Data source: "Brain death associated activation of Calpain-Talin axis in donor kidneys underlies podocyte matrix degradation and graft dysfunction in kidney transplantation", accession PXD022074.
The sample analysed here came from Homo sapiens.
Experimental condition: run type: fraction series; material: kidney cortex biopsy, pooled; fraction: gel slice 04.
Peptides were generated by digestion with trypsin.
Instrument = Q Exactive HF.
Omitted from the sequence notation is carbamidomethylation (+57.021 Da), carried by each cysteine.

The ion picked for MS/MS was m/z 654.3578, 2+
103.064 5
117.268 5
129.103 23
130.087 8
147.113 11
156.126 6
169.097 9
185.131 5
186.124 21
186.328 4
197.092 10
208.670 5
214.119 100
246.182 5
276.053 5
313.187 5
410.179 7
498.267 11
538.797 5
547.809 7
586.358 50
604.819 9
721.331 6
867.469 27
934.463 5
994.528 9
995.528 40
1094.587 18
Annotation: 147.11 (y(1) +K) | 246.18 (y(2) +V) | 586.36 (y(5) +PN[+0.9840]K) | 867.47 (y(8) +GSH) | 995.53 (y(10) +GA) | 1094.59 (y(11) +V) | 604.82 (y(12)^2 +N) | 214.12 (b(2) +VN) | 313.19 (b(3) +V) | 498.27 (b(6) +GAG) | 129.10 (y(1)-18) | 130.09 (y(1)-17) | 538.80 (y(11)-18^2) | 197.09 (b(2)-17) | 186.12 (a(2))
Leading candidate: VNVGAGSHPN[+0.9840]KVK, 0.95
Modifications: deamidation on N10 | Precursor error: +1.3 ppm | From protein: Filamin-A (FLNA, P21333) | Order not shown by the fragments: G4-A5, S7-H8, P9-K11